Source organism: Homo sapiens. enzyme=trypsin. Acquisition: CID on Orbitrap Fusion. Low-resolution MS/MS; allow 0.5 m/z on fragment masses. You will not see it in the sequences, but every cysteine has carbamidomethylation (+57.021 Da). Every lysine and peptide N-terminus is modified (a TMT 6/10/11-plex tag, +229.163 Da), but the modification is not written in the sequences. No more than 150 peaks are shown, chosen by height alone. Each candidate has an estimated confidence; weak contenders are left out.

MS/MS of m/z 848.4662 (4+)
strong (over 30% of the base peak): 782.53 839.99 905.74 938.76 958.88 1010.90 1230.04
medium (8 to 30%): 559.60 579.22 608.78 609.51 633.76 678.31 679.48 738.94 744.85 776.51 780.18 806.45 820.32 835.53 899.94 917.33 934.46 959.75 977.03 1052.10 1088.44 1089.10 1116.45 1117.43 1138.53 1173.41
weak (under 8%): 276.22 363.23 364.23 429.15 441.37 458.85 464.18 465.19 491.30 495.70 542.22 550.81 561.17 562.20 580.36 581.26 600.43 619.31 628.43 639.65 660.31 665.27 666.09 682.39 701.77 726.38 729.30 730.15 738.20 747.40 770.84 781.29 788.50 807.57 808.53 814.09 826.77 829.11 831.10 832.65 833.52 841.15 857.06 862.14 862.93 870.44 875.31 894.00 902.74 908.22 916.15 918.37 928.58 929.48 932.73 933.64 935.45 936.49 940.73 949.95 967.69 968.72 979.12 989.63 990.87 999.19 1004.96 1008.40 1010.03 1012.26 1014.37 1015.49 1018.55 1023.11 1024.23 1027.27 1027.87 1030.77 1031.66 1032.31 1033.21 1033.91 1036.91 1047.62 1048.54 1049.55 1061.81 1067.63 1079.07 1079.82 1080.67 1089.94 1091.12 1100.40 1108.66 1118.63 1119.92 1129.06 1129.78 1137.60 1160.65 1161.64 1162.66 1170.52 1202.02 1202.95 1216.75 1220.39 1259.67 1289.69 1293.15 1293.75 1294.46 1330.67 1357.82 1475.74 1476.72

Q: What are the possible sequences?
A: FLEQQNQVLQTKWELLQQVDTSTR (confident, 99%)

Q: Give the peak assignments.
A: y2 = 276.22, y3 = 363.23, y4 = 464.18, y4 iso1 = 465.19, y5 = 579.22, y5 iso1 = 580.36, b8^2+ = 608.78, b3 = 619.31, y6-H2O = 660.31, y6 = 678.31, y6 iso1 = 679.48, b4 = 747.40, b11^2+ = 780.18, y7 = 806.45, y7 iso1 = 807.57, y13^2+ or y8-NH3 = 917.33, y8 = 934.46, y8 iso1 = 935.45, b12^2+ = 958.88, y15^2+ = 1031.66, y9 = 1047.62, y16^2+ = 1088.44, b14^2+ = 1116.45, y10 = 1160.65, b8 = 1216.75, y12 = 1475.74

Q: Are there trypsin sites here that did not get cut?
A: Yes; the enzyme missed 1, after K12.

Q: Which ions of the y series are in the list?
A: y2, y3, y4, y5, y6, y7, y8, y9, y10, y12, y15 and y16.